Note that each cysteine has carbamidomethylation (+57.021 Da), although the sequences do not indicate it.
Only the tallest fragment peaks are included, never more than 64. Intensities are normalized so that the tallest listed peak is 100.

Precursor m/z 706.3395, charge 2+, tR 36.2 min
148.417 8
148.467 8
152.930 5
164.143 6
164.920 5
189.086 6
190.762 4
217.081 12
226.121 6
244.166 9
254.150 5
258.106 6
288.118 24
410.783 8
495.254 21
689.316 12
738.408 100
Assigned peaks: 189.086 is a2 | 217.081 is b2 | 244.166 is y2 | 258.106 is int AAD | 288.118 is b3 | 495.254 is int PPTAQ | 738.408 is y7
Proposed sequence: SEAADAEPPTAQPK
Posterior probability: 90%
Modified residues: none | Chemical formula: C59H94N16O24 | Calculated mass: 1410.6627 Da | Precursor error: +1.2 ppm | Intensity explained: 73% | Source protein: CSD domain-containing protein (g.25797, A0A1B6GKQ3) | Order taken from the database: S1-E2, A4-E7, P8-Q12, P13-K14

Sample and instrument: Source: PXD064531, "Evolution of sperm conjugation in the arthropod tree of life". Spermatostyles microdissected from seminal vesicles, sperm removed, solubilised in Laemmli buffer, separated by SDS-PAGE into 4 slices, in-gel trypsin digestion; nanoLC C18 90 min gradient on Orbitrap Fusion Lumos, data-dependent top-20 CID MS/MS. Conditions of this sample: organism: Cuerna striata; material: spermatostyles (pooled from several males); extract: SDS-PAGE gel slice, in-gel tryptic digest; fraction: gel slice 3. Enzyme used for proteolysis: trypsin. Measurements were performed with Orbitrap Fusion Lumos as the instrument.